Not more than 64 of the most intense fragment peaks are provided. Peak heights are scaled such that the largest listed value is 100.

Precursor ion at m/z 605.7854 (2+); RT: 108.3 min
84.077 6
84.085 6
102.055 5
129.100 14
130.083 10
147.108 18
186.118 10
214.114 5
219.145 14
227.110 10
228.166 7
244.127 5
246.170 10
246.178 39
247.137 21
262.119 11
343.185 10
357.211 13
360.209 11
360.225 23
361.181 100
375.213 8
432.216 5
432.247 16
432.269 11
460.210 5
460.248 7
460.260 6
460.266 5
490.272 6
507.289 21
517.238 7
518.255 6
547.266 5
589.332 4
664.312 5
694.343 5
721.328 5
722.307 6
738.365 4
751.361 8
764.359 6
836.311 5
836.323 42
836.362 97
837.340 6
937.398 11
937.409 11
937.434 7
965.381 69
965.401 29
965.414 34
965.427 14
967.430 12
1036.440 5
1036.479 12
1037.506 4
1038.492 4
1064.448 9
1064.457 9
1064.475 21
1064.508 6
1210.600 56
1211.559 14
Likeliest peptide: SRSEGFGDEVK
Certainty: high
PTMs: none | Monoisotopic mass: 1209.5626 Da | Precursor error: -5.2 ppm | Source protein: Glutamyl-tRNA(Gln) amidotransferase subunit A (gatA, P56114) | Location: 318-328 | Order not fixed by the main ion series: S1-R2, S3-E4
Interpreted peaks: 102.055: immonium E, 227.110: b2-NH3, 246.178: y2, 262.119: GFG internal, 357.211: y3-H2O, 460.210: b4, 517.238: b5, 547.266: y5, 664.312: b6, 694.343: y6, 721.328: b7, 751.361: y7, 836.362: b8, 937.398: a9, 965.401: b9, 967.430: y9, 1064.457: b10

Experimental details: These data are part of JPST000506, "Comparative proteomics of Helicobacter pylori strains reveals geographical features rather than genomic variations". Bacterial cell lysates digested with trypsin, with phosphopeptide analysis; LC-MS/MS on Q Exactive and TripleTOF 5600 instruments. Proteolysis was carried out with trypsin.